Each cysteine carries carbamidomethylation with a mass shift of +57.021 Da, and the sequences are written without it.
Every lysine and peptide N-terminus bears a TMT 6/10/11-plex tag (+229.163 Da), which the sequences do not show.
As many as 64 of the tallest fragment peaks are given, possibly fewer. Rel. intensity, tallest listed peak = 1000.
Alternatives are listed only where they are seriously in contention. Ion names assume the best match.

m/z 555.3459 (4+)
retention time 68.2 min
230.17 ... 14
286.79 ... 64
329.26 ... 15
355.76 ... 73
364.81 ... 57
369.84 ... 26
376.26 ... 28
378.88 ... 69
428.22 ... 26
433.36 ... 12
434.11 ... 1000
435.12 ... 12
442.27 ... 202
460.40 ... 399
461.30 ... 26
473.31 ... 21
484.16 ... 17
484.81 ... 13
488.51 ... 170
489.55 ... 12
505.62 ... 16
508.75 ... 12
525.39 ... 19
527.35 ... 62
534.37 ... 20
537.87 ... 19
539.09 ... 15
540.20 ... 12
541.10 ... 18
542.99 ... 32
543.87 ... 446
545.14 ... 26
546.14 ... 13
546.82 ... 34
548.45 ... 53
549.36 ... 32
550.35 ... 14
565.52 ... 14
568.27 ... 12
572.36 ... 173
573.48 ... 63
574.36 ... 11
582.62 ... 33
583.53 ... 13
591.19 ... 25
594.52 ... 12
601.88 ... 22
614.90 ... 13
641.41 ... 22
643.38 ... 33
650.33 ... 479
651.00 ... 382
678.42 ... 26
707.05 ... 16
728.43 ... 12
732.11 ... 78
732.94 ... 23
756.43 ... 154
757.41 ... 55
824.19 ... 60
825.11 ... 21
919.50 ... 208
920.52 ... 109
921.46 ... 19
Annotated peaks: no assignments
Call: no confident match
Precursor neutral mass: 2217.354 Da

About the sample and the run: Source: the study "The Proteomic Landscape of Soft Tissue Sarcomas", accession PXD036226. This one is from Homo sapiens. FFPE deparaffinisation, heat lysis, FASP trypsin digestion, TMT 11-plex labelling with pooled reference (131C), high-pH reversed-phase fractionation into 10 fractions, nanoLC on C18 50 cm, Orbitrap Fusion Lumos SPS-MS3. Sample conditions: material: formalin-fixed paraffin-embedded tumour tissue; clinical group: soft tissue sarcoma; mixed: 10 sarcoma patient samples plus pooled reference; fraction: high-pH fraction 04. Peptides were generated by digestion with trypsin. Fragmentation by CID; spectra measured on Orbitrap Fusion Lumos. Expect fragment mass errors of up to 0.5 m/z.